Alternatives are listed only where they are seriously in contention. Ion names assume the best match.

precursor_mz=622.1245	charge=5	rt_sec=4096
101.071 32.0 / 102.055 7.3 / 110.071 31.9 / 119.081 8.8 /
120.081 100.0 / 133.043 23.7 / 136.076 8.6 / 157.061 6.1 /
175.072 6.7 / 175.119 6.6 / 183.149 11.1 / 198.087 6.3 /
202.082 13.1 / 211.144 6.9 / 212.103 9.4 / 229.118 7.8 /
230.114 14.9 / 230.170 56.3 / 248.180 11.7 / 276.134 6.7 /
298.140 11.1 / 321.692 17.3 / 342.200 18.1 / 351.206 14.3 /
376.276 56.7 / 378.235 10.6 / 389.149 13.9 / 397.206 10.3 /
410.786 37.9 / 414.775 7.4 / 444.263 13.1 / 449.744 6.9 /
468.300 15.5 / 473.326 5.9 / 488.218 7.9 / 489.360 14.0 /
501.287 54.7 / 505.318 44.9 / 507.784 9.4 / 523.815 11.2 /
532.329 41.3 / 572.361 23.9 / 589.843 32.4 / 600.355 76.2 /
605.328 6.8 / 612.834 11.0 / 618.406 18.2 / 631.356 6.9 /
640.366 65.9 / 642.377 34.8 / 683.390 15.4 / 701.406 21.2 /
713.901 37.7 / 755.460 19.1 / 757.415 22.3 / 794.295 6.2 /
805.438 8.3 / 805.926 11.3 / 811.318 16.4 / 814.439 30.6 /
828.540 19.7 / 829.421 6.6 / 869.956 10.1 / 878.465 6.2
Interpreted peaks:
376.276 y1
410.786 y3^2+
468.300 y4^2+
532.329 y5^2+
589.843 y6^2+
640.366 y7^2+
713.901 y8^2+
757.415 y9^2+
814.439 y10^2+
878.465 y11^2+
444.263 b2
501.287 b3
600.355 b4
701.406 b5
523.815 y5-17^2+
631.356 y7-18^2+
805.438 y10-18^2+
805.926 y10-17^2+
869.956 y11-17^2+
683.390 b5-18
572.361 a4
157.061 int SS-18
175.072 int SS
202.082 int SN
212.103 int TQ-18
230.114 int TQ
276.134 int FQ
101.071 Q immonium
120.081 F immonium
230.170 tag ion
Candidates, best first: {"(+229.16)-VDGVTQSSSNFQNSFTDQDSK(+229.16)K(+229.16)": "99%"}
Mods: a TMT 6/10/11-plex tag on the N-terminus, a TMT 6/10/11-plex tag on K21 and a TMT 6/10/11-plex tag on K22
Molecular formula: C124[13C]12H215N32[15N]3O47
Precursor error: +1.2 ppm
Intensity explained: 65%
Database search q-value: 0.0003
Measured neutral mass: 3105.586 Da

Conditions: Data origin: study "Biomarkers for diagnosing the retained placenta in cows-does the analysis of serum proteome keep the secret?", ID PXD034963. Organism of origin: Bos taurus. The sample: material: serum; time: 12-24 h after calving; mixed groups: retained placenta and physiologic puerperium samples plus pooled internal standard. The sample was digested using trypsin. Tandem mass spectra were obtained on Q Exactive.